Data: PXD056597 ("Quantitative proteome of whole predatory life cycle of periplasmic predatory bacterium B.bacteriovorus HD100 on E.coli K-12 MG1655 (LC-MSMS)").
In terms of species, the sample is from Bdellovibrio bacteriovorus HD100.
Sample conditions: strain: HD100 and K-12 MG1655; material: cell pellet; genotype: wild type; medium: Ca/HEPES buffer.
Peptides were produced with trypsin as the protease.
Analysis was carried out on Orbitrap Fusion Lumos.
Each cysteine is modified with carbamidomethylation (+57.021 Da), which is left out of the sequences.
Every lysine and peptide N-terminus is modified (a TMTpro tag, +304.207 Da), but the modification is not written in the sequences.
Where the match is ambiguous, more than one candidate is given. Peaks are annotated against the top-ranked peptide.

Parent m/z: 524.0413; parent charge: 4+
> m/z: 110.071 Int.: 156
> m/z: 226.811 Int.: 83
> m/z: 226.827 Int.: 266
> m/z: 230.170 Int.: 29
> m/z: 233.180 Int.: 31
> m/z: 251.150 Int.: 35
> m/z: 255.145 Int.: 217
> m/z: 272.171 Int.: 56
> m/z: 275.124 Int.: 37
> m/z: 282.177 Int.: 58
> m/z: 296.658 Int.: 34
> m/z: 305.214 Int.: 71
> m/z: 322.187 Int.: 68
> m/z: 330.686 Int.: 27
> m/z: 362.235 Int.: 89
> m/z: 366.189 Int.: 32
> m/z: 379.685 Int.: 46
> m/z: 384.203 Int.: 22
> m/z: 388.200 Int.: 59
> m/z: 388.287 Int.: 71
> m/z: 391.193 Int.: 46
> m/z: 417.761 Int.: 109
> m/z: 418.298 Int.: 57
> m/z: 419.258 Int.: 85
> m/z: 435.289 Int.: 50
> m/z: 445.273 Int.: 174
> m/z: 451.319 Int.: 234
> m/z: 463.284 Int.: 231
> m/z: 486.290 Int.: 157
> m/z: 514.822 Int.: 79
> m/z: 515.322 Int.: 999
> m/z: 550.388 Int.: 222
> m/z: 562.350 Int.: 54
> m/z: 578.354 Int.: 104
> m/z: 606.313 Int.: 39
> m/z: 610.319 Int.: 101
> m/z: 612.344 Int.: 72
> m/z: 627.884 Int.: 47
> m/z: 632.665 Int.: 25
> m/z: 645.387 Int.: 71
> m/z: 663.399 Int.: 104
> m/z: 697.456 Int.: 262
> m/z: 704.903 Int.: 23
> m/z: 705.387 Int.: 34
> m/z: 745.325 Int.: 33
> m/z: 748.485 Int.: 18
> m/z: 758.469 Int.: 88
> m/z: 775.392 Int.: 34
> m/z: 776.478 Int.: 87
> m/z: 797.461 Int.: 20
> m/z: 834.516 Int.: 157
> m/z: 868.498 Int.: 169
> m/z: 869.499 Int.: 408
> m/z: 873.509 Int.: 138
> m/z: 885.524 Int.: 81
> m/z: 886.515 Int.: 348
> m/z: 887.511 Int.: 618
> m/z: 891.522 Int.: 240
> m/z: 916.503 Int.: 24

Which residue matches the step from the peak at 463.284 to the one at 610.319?
With a residue mass of 147.035, methionine (M) with oxidation matches the gap of 147.035.

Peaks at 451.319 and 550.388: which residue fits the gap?
The two peaks differ by 99.069; this matches valine (V), residue mass 99.068.

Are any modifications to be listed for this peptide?
Yes, it is modified: oxidation on M3.

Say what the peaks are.
110.07 = imm(H), 305.21 = cleaved tag, 322.19 = internal ALH, 362.24 = b1, 384.20 = internal HFV, 417.76 = y4++, 435.29 = a2, 445.27 = b2-H2O, 451.32 = y1, 463.28 = b2, 486.29 = y5++, 550.39 = y2, 578.35 = y7++, 610.32 = b3, 627.88 = y8++, 697.46 = y3, 775.39 = b5-CH4SO, 834.52 = y4

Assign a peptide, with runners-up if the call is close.
GTM[Oxidation]NDVALHHFVK
Match confidence: 99%

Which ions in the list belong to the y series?
y1, y2, y3, y4, y5, y7 and y8.

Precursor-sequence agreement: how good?
Error -1.1 ppm vs. calculated m/z 524.0419.